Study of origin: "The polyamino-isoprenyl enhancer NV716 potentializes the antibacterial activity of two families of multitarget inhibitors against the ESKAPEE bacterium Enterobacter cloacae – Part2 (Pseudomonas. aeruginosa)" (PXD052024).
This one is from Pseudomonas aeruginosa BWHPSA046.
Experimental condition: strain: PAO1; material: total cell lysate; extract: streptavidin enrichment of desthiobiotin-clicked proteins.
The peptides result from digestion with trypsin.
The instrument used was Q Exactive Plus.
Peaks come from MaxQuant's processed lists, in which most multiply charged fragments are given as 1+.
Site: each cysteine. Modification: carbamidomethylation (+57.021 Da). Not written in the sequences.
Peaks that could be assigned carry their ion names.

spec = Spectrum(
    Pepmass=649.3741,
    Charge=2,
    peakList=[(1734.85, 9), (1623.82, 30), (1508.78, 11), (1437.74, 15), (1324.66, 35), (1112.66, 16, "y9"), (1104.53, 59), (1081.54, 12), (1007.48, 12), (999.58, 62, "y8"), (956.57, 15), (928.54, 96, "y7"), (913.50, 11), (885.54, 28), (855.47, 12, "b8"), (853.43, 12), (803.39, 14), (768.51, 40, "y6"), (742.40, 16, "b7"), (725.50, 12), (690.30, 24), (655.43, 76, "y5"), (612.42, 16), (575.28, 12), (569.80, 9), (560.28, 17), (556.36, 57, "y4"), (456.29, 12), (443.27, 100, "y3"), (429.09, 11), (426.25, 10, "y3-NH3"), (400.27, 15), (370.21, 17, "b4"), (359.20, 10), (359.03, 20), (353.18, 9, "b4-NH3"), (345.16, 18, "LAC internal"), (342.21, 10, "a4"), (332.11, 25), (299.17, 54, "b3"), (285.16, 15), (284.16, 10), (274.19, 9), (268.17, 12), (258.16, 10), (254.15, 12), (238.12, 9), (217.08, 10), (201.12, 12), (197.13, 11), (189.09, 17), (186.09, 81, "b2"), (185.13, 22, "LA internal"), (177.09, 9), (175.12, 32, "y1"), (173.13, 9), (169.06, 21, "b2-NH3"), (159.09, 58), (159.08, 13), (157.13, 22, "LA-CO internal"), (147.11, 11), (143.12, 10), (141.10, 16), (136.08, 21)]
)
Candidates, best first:
- GQLACLVIPK(carb)R: 90%
PTMs: carbamylation on K10
Elemental formula: C56H100N18O15S
Monoisotopic mass: 1296.7336 Da
Bonds covered: 8 of 10
Order not shown by the fragments: G1-Q2, P9-K10